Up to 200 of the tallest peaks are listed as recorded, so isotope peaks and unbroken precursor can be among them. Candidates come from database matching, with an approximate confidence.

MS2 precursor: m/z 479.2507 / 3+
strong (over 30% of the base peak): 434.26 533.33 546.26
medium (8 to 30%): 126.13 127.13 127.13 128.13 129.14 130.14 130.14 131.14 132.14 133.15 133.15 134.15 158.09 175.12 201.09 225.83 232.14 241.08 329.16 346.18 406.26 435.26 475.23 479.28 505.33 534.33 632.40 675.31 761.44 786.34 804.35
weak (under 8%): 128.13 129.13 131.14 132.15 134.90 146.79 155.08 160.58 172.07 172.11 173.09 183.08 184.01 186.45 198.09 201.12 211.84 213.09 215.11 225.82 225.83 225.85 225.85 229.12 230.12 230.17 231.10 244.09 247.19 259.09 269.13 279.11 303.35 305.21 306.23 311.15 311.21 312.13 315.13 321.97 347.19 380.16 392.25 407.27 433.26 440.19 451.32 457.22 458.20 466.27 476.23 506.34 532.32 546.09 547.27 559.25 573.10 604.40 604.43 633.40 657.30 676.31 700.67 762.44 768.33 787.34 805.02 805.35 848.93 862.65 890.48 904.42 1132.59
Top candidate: [TMTpro]-EVVEEAENGR
P(correct): 99%
Modified residues: a TMTpro tag on the N-terminus; Calculated mass: 1434.7275 Da; Share of listed intensity explained: 87%; Backbone bonds with an ion: 9 of 9; Order not fixed by the main ion series: none
Fragment assignments: 175.12 [y1], 232.14 [y2], 346.18 [y3], 475.23 [y4], 546.26 [y5], 675.31 [y6], 804.35 [y7], 434.26 [b1], 533.33 [b2], 632.40 [b3], 761.44 [b4], 890.48 [b5], 158.09 [y1-NH3], 215.11 [y2-NH3], 329.16 [y3-NH3], 457.22 [y4-H2O], 458.20 [y4-NH3], 657.30 [y6-H2O], 786.34 [y7-H2O], 406.26 [a1], 505.33 [a2], 604.40 [a3], 172.07 [int NG], 173.09 [int EA-CO], 183.08 [int EA-H2O], 201.09 [int EA], 201.12 [int VE-CO], 229.12 [int VE], 231.10 [int EE-CO], 241.08 [int EE-H2O], 244.09 [int EN], 259.09 [int EE], 315.13 [int AEN], 305.21 [cleaved tag], 126.13 [reporter], 127.13 [reporter], 127.13 [reporter], 128.13 [reporter], 128.13 [reporter], 129.13 [reporter], 129.14 [reporter], 130.14 [reporter], 130.14 [reporter], 131.14 [reporter], 131.14 [reporter], 132.14 [reporter], 132.15 [reporter], 133.15 [reporter], 133.15 [reporter], 134.15 [reporter], 347.19 [y3 13C], 407.27 [a1 13C], 435.26 [b1 13C], 476.23 [y4 13C], 506.34 [a2 13C], 534.33 [b2 13C], 547.27 [y5 13C], 633.40 [b3 13C], 676.31 [y6 13C], 762.44 [b4 13C], 787.34 [y7-H2O 13C], 805.35 [y7 13C]

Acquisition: The sample was taken from Rattus norvegicus. The protein sample was treated with trypsin for digestion. Spectra were acquired by HCD fragmentation; the instrument was Orbitrap Fusion.